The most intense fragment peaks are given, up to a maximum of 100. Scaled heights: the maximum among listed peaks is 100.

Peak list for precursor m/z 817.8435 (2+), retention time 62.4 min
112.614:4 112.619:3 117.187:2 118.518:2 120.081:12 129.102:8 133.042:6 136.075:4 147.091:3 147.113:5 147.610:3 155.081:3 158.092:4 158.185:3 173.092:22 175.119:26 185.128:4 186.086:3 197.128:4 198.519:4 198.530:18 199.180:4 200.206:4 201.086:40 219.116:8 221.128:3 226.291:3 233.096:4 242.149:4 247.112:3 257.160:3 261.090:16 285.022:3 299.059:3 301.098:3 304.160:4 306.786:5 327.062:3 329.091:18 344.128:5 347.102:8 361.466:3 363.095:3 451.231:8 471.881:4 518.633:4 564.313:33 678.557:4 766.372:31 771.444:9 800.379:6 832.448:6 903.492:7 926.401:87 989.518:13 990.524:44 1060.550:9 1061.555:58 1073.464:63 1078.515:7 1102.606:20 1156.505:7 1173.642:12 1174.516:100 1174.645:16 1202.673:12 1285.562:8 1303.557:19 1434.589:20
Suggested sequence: AEMETFC[+57.0215]SDLFER (confidence 99%)
Modified residues: carbamidomethylation on C7
Molecular formula: C69H103N17O25S2
Calculated monoisotopic mass: 1633.6752 Da
Error: -1.7 ppm
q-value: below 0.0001
Precursor neutral mass: 1633.672 Da
Order not shown by the fragments: A1-E2, S8-D9
Matched peaks: 120.081 = imm(F) | 133.042 = imm(C(cam)) | 158.092 = y(1)-17 | 173.092 = a(2) | 175.119 = y(1) | 201.086 = b(2) | 233.096 = EM-28 internal | 261.090 = EM internal | 304.160 = y(2) | 363.095 = C[+57.0215]SD internal | 451.231 = y(3) | 564.313 = y(4) | 766.372 = y(6) | 926.401 = y(7) | 1073.464 = y(8) | 1156.505 = y(9)-18 | 1174.516 = y(9) | 1285.562 = y(10)-18 | 1303.557 = y(10) | 1434.589 = y(11)
Likely interfering peptide: EGC[+57.0215]LLASMAQQGLVR (2+, m/z 816.92): 347.102 = b(3) | 771.444 = y(7) | 989.518 = y(9) | 1060.550 = y(10) | 1173.642 = y(11)

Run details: The specimen is from Schistosoma mansoni. Sample details: material: esophageal fragment of adult worm; time: adult, 45 days after mouse infection. The protease here was trypsin. Data acquired on Q Exactive HF.